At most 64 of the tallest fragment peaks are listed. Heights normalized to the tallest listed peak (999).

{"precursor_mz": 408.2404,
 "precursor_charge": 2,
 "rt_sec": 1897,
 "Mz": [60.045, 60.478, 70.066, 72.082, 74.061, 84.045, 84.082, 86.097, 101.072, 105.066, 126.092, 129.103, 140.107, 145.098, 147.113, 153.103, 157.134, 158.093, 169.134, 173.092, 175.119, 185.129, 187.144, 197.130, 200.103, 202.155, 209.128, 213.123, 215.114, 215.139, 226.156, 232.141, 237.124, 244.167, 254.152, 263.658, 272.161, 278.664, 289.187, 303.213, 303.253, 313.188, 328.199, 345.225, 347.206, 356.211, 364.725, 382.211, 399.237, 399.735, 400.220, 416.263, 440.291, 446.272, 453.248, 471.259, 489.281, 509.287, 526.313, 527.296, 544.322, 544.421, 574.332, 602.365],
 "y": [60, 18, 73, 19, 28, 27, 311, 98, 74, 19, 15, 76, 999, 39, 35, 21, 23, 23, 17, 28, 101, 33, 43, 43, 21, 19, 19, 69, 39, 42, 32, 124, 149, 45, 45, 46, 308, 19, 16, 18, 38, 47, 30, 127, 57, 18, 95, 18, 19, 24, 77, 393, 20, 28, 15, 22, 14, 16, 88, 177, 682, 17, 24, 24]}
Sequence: SK[Propionyl]QALGR
How sure: 90%
Mods: propionylation on K2 | Formula: C34H62N12O11 | Monoisotopic mass: 814.4661 Da | Bond coverage: 6 of 6 | Measured neutral mass: 814.466 Da
Identified fragments: 544.322 = y5 | 416.263 = y4 | 272.161 = b2 | 527.296 = y5-NH3 | 345.225 = y3 | 232.141 = y2 | 175.119 = y1 | 86.097 = immonium L/I | 364.725 = y6^2 | 400.220 = b3 | 101.072 = immonium Q | 60.045 = a1 | 313.188 = int. K[Propionyl]Q | 244.167 = a2 | 254.152 = b2-H2O | 215.114 = y2-NH3 | 185.129 = int. AL | 328.199 = y3-NH3 | 84.045 = immonium Q-NH3 | 158.093 = y1-NH3 | 157.134 = int. AL-CO | 471.259 = b4 | 200.103 = int. QA | 399.237 = p-H2O^2 | 382.211 = b3-H2O | 356.211 = y6-NH3^2 | 453.248 = b4-H2O

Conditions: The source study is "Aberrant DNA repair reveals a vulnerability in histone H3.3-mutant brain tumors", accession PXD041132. The sample derives from Homo sapiens. The peptides result from digestion with trypsin. Precursors were fragmented using HCD; instrument: Q Exactive HF.